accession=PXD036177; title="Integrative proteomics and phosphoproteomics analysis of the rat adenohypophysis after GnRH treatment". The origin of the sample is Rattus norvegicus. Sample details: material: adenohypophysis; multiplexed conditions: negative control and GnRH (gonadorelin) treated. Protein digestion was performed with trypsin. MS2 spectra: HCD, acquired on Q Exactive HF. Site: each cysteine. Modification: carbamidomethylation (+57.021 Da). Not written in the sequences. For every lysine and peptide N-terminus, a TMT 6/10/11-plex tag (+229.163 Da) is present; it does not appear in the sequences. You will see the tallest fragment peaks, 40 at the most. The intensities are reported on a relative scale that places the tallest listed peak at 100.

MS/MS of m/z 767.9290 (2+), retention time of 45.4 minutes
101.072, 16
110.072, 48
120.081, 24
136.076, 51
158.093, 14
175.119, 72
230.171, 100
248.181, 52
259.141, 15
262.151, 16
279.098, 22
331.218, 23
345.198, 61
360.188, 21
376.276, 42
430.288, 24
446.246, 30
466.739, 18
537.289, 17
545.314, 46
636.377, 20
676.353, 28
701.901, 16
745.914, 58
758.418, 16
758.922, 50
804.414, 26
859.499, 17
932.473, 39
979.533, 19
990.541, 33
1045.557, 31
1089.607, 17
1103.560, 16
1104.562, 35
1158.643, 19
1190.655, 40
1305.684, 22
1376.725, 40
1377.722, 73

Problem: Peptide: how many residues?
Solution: A total of 11 residues.

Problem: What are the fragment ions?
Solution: imm(Q) (101.072) | y1-NH3+ (158.093) | y1+ (175.119) | cleaved tag (230.171) | y2-NH3+ (259.141) | b1+ (345.198) | y3-NH3+ (360.188) | b2+ (446.246) | b3+ (545.314) | b4+ (676.353) | parent-H2O++ (758.922) | b5+ (804.414) | y7+ (859.499) | b6+ (932.473) | y8+ (990.541) | b7+ (1045.557) | y9+ (1089.607) | b8+ (1158.643) | y10+ (1190.655)

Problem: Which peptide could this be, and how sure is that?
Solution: DTVMQQLLTTR (very strong)

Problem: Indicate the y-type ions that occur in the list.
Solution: y1, y7, y8, y9 and y10.

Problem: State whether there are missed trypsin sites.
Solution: No missed cleavages.

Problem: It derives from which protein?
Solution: Plasmalemma vesicle-associated protein (Plvap, Q9WV78), residues 95 to 105.